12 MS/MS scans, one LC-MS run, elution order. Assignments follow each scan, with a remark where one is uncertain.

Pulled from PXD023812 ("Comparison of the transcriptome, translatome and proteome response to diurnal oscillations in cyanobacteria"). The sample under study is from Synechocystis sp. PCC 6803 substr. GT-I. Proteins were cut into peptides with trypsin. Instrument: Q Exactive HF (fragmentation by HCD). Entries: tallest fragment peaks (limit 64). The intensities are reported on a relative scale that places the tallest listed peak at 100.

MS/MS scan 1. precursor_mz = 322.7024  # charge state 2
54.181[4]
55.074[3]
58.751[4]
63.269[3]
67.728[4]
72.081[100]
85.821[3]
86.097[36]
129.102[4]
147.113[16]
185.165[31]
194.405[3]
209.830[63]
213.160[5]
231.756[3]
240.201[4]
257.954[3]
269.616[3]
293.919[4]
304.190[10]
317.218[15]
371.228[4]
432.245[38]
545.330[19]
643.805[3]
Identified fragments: none
Interpretation: no confident match

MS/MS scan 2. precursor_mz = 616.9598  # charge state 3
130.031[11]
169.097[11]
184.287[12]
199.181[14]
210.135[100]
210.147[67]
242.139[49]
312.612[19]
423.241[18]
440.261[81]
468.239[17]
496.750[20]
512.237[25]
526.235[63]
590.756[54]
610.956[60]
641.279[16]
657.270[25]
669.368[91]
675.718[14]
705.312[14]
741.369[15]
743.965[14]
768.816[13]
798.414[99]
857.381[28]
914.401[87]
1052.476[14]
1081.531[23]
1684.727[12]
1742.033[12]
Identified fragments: none
Interpretation: no peptide assigned

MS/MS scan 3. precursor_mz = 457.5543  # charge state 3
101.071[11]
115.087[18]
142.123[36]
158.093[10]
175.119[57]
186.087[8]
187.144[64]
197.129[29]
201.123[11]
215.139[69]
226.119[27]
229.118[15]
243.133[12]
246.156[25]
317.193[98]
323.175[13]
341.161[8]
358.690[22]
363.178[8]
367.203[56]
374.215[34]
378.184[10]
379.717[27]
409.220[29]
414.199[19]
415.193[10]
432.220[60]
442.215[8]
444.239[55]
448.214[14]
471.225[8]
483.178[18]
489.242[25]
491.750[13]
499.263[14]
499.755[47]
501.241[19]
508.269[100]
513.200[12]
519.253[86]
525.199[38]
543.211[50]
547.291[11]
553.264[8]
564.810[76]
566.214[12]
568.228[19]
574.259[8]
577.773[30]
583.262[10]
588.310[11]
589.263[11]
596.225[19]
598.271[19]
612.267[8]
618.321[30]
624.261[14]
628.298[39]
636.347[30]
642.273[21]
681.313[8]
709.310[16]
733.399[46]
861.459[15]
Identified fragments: none
Interpretation: unidentified

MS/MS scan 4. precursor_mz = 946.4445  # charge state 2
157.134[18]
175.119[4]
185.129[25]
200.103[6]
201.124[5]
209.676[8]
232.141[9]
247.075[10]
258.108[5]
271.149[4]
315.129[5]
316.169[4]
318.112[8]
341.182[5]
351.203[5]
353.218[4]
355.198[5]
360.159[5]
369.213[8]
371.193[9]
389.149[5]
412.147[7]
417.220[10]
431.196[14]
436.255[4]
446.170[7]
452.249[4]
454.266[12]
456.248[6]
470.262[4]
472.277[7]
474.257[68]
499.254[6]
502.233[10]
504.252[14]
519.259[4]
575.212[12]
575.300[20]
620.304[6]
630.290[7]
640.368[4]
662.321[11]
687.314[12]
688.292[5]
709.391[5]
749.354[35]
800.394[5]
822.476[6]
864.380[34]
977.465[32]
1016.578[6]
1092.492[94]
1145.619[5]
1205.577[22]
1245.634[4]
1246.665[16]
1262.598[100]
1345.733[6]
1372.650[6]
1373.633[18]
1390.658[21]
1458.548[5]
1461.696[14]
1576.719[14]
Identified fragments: none
Interpretation: no reliable match

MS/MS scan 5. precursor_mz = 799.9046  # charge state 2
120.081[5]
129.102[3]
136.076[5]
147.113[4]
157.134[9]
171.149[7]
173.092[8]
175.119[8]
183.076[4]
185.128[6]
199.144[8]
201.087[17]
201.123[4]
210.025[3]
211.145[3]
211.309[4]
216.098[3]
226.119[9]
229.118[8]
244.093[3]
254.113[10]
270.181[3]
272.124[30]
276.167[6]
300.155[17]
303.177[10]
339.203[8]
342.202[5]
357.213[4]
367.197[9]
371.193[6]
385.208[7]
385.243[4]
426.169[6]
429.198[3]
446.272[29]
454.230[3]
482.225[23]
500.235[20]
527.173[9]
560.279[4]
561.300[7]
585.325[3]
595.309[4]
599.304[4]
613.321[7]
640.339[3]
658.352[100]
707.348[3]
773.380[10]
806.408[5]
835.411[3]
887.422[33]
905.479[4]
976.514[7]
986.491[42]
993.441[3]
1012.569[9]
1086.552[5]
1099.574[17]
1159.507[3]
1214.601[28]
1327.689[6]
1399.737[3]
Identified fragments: none
Interpretation: not identified

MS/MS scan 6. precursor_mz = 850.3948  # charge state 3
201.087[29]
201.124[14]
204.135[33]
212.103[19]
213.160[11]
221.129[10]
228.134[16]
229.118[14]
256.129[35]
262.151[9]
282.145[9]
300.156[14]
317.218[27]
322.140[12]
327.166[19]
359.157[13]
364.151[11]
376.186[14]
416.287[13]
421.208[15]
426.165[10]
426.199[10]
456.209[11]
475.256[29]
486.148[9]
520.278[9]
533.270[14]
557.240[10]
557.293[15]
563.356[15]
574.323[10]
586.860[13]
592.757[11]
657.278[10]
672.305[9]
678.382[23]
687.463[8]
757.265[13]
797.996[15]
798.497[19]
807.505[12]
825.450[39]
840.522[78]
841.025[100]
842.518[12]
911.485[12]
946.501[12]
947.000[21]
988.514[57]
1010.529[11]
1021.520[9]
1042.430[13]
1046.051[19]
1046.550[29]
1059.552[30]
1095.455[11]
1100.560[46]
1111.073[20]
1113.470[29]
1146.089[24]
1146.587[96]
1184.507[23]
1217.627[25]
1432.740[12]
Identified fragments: none
Interpretation: unknown

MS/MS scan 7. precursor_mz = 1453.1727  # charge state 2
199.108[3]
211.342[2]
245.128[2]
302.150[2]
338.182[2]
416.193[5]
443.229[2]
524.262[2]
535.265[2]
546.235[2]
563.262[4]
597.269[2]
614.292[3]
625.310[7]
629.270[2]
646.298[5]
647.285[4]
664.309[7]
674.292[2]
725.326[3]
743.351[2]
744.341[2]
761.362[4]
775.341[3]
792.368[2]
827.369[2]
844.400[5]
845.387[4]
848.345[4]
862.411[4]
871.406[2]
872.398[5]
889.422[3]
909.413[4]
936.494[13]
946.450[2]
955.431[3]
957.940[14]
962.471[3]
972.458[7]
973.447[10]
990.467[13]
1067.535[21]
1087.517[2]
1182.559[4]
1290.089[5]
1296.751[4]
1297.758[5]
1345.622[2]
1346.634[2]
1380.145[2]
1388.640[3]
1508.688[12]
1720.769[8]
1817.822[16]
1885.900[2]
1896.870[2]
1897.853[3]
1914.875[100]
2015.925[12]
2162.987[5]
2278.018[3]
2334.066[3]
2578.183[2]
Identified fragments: none
Interpretation: no confident match

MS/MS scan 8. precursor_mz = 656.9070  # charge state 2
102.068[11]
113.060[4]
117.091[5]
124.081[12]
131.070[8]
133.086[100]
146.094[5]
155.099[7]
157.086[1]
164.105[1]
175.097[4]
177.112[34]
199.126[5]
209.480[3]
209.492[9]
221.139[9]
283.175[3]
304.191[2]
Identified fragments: none
Interpretation: no peptide assigned

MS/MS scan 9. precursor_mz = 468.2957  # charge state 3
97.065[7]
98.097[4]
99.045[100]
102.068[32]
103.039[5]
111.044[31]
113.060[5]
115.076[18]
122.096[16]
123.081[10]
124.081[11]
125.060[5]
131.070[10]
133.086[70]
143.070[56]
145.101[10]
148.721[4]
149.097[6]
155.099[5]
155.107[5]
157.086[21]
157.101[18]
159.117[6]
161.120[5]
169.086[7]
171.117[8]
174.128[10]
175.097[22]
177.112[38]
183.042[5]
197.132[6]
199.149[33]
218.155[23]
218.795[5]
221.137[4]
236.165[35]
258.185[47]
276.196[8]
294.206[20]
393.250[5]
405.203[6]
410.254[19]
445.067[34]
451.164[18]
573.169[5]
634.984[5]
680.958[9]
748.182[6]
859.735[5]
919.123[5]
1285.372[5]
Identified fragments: none
Interpretation: unassigned

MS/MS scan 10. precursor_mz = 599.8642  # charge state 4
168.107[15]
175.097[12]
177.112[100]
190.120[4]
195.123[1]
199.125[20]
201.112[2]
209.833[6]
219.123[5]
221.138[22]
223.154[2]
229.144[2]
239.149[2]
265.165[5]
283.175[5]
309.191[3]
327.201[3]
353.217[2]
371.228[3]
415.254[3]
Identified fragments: none
Interpretation: no confident match

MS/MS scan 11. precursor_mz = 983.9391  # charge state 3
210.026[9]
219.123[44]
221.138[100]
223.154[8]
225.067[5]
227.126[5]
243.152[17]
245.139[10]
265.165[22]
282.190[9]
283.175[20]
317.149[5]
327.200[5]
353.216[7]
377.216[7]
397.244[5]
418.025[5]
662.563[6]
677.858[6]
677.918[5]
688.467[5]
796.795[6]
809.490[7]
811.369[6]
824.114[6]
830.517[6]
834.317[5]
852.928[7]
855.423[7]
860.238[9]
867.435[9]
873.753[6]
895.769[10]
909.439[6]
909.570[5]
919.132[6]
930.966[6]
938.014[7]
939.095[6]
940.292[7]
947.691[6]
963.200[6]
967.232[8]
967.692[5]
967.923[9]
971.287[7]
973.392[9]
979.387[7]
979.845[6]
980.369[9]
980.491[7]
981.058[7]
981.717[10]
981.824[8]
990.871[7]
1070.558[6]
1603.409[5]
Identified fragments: none
Interpretation: no peptide assigned

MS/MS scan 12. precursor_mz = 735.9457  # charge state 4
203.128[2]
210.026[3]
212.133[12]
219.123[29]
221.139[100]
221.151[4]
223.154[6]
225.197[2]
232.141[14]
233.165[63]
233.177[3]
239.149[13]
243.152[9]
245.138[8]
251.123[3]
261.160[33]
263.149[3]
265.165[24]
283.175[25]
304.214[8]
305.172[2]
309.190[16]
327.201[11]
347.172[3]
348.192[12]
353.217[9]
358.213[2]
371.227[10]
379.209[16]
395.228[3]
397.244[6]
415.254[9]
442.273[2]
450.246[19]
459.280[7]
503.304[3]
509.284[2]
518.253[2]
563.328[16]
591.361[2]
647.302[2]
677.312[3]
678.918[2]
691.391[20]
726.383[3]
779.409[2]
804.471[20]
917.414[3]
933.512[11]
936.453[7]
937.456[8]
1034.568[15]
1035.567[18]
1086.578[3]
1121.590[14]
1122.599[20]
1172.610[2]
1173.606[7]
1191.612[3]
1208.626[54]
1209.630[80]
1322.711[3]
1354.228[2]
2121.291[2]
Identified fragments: none
Interpretation: no peptide assigned